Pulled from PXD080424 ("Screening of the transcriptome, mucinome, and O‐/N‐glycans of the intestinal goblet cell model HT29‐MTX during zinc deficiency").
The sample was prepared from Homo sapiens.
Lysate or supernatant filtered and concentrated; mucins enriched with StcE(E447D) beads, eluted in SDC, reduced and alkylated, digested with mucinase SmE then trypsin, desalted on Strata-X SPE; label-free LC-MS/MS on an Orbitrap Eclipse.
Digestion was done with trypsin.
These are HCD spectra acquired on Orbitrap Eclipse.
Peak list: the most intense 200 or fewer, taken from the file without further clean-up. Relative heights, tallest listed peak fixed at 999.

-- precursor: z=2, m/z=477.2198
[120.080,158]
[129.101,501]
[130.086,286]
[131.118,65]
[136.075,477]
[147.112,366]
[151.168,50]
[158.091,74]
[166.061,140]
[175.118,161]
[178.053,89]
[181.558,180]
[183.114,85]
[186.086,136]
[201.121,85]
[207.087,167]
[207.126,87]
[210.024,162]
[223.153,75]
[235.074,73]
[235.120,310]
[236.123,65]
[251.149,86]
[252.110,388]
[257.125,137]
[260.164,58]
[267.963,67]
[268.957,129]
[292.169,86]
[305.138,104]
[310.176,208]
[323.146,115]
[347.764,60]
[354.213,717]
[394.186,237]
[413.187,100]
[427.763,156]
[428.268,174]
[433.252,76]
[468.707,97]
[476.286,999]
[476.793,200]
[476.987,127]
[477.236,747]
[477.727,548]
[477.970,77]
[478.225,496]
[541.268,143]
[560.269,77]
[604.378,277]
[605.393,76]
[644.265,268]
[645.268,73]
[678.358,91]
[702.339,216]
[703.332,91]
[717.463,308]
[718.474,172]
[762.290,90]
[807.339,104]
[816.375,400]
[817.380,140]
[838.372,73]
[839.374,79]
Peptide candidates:
1) HNAAFCYK [99%]
Chemical formula: C43H60N12O11S; Precursor error: +2.6 ppm; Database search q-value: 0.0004; Protein match: Sorbitol dehydrogenase (SORD, Q00796); Protein positions: 135-142; Residues whose order the peaks leave open: none
Fragment ions: 120.080 = imm(F); 129.101 = y1-H2O; 130.086 = y1-NH3; 136.075 = imm(Y); 147.112 = y1; 252.110 = b2; 257.125 = internal NAA; 292.169 = y2-H2O; 305.138 = b3-H2O; 310.176 = y2; 323.146 = b3; 394.186 = b4; 413.187 = y3; 468.707 = parent-NH3++; 644.265 = b6; 645.268 = b6 isotope; 702.339 = y6; 807.339 = b7; 816.375 = y7; 817.380 = y7 isotope